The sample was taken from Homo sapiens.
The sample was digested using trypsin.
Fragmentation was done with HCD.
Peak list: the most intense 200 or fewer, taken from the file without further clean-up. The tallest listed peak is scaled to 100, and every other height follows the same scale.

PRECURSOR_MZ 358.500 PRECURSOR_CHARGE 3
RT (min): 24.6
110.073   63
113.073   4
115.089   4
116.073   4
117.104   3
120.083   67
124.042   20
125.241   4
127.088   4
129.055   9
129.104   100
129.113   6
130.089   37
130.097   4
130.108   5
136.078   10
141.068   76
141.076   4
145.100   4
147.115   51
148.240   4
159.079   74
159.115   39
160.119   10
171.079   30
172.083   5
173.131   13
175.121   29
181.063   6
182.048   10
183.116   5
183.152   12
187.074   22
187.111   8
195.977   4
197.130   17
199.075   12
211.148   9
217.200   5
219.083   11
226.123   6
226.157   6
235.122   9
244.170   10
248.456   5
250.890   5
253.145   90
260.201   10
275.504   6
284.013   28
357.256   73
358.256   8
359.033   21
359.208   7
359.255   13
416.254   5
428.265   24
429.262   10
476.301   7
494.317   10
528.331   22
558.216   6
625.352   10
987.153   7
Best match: GEDM(+15.99)MHPLK (prob. 0.80); or GEDMM(+15.99)HPLK (prob. 0.15)
Localization is not certain.
Protein: DnaJ homolog subfamily A member 2 (DNAJA2, O60884) | Protein positions: 113-121
Fragment annotation, assuming the first: 147.115 (y1), 260.201 (y2), 494.317 (y4), 187.074 (b2), 129.104 (y1-H2O), 130.089 (y1-NH3), 159.079 (a2), 110.073 (Imm-H)